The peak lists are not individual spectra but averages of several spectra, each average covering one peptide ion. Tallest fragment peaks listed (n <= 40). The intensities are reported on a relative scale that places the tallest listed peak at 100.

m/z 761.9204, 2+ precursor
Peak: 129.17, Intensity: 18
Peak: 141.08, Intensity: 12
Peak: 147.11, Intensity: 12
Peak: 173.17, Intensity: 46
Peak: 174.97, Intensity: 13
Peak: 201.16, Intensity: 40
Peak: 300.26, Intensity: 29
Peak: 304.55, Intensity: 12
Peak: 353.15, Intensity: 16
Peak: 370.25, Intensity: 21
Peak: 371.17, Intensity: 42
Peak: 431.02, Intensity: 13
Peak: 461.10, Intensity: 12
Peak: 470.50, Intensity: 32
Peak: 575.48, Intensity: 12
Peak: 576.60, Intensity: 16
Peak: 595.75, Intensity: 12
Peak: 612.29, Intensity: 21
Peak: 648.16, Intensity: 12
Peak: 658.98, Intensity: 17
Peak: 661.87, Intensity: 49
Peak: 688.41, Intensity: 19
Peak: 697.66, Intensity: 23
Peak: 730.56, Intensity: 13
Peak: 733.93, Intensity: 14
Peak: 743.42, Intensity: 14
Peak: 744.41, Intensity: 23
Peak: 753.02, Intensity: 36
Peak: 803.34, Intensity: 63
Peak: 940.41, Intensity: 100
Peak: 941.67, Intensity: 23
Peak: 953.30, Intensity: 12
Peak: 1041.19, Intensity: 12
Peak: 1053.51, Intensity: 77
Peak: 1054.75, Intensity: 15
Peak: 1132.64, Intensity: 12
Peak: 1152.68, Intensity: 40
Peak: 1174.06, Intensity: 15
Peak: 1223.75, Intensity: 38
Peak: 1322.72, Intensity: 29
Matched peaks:
173.17 a2
174.97 y1
201.16 b2
300.26 b3
353.15 b4-H2O
371.17 b4
461.10 y4
470.50 b5
575.48 y5
612.29 y11++
661.87 y12++
688.41 y6
753.02 parent-H2O++
803.34 y7
940.41 y8
1053.51 y9
1152.68 y10
1223.75 y11
1322.72 y12
Best candidate: TVVAVLHDLNQASR
Chance of being right: 99%
Could also be: none found
Modified residues: none
Formula: C65H111N21O21
Matched intensity: 69%
Protein: Fe(3+) dicitrate transport ATP-binding protein FecE (fecE, P15031)
Taxon: Escherichia coli
Order taken from the database: T1-V2, Q11-S13

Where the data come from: The sample was sourced from Escherichia coli. Which fragmentation method? HCD. Low-resolution MS/MS; allow 0.5 m/z on fragment masses.